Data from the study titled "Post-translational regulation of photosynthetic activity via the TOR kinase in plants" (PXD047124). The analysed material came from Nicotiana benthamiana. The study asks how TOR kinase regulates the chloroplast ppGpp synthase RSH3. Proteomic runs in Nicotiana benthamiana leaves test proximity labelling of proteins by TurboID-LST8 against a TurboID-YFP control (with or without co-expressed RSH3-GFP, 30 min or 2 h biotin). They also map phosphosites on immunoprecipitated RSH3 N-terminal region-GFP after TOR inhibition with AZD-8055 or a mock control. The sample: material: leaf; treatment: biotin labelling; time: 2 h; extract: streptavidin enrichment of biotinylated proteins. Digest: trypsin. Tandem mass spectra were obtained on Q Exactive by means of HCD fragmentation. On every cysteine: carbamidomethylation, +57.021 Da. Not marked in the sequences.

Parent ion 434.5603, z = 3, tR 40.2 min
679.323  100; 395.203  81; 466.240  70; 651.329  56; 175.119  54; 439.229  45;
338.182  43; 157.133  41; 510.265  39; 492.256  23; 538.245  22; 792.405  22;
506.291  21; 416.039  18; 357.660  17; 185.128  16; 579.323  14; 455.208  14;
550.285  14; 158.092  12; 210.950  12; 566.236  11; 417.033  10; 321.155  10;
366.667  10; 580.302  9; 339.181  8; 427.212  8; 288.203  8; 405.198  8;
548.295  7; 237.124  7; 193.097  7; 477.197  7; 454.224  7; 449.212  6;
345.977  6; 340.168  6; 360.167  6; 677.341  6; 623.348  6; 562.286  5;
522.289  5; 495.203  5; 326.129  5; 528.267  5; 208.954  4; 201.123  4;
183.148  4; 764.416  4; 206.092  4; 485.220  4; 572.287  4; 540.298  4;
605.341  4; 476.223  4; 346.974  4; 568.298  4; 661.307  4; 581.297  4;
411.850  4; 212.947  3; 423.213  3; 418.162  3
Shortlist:
* LALDLEIATYR plus an aluminium ion in place of three protons (+23.958 Da), site not determined (prob. 75%)
* LALDIEIATYR, carrying an aluminium ion in place of three protons (+23.958 Da) at an undetermined site (prob. 15%)
What each peak is (best match):
157.133 → a2
158.092 → y1-NH3
175.119 → y1
185.128 → b2
321.155 → y2-NH3
338.182 → y2
439.229 → y3
492.256 → y4-H2O
495.203 → internal-LD[+23.9581]LE
510.265 → y4
522.289 → a5
550.285 → b5
605.341 → y5-H2O
623.348 → y5
651.329 → a6
661.307 → b6-H2O
679.323 → b6
764.416 → a7
792.405 → b7